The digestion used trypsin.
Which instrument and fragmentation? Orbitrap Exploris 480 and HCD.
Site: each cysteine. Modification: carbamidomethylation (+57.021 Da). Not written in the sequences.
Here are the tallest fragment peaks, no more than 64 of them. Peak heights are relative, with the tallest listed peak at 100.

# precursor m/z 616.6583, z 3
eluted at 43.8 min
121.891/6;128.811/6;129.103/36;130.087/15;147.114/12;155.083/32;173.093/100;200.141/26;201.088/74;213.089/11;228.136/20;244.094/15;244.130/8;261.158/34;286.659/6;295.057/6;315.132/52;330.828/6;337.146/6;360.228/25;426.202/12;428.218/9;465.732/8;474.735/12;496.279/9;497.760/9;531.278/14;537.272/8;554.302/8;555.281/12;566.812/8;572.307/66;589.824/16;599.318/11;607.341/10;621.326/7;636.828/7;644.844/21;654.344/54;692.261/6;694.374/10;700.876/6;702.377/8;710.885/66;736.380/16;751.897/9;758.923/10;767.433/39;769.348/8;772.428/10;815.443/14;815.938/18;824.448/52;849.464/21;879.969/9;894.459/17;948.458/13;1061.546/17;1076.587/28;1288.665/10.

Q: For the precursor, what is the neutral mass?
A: 1846.953 Da, which is the difference m/z − 1.00728 multiplied by 3.

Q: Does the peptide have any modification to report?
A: No modifications to list.

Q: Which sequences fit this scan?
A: {"AENLLEALREHPDVNK": "99%"}

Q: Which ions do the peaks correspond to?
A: y1 +K 147.114; y2 +N 261.158; y3 +V 360.228; y5 +PD 572.307; y5^2 286.659; y8^2 +REH 497.760; y9^2 +L 554.302; y10^2 +A 589.824; y11^2 +E 654.344; y12^2 +L 710.885; y13^2 +L 767.433; y14^2 +N 824.448; b2 +AE 201.088; b3 +N 315.132; b4 +L 428.218; y1-H2O 129.103; y1-NH3 130.087; y2-NH3 244.130; y5-NH3 555.281; y12-NH3^2 702.377; y14-H2O^2 815.443; y14-NH3^2 815.938; y15-H2O^2 879.969; a2 173.093; internal NL-CO 200.141; internal PD 213.089; internal NL 228.136; internal EN 244.094; internal PDVN 426.202

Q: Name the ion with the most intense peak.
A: m/z 173.093 = a2; the first 2 residues (AE), charge 1+, minus CO.